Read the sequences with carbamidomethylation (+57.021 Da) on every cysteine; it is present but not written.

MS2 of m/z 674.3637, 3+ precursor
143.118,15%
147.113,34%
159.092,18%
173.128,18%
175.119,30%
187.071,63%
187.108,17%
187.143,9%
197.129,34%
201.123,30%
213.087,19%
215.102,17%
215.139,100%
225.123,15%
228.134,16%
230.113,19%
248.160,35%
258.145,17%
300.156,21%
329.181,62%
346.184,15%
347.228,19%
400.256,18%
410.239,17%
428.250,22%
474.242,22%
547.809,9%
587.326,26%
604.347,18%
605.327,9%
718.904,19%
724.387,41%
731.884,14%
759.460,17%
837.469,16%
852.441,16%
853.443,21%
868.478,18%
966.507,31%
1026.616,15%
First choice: [+43.0058]-EIGELTQLKELHIQGNR (prob. 99%)
PTMs: carbamylation on the N-terminus; Molecular formula: C86H145N27O29; Monoisotopic mass: 2020.0702 Da; Error: -0.4 ppm; Intensity explained: 29%; Backbone bonds with an ion: 11 of 16; Protein match: Ras suppressor protein 1 (RSU1, Q15404); Taxon: Homo sapiens; Neutral mass: 2020.069 Da; Residues the ladder does not order: E1-I2, G3-L5, T6-Q7, G15-N16
Fragment ions: 724.387 y6, 966.507 y8, 175.119 y1, 587.326 y5, 474.242 y4, 300.156 internal IGE, 718.904 y12++, 604.347 y10++, 868.478 y15++, 258.145 a2, 837.469 y7, 346.184 y3, 547.809 y9++

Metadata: The sample material stems from Homo sapiens. Extracellular matrix remodelling in varicose saphenous veins was compared with normal saphenous veins using proteomics. ECM proteins were sequentially extracted with NaCl and guanidine hydrochloride from tissue of six patients per group. Recorded for this sample: material: saphenous vein tissue; clinical group: normal saphenous vein; extract: 0.5 M NaCl extract. Protein cleavage by trypsin. Precursor fragmentation: HCD.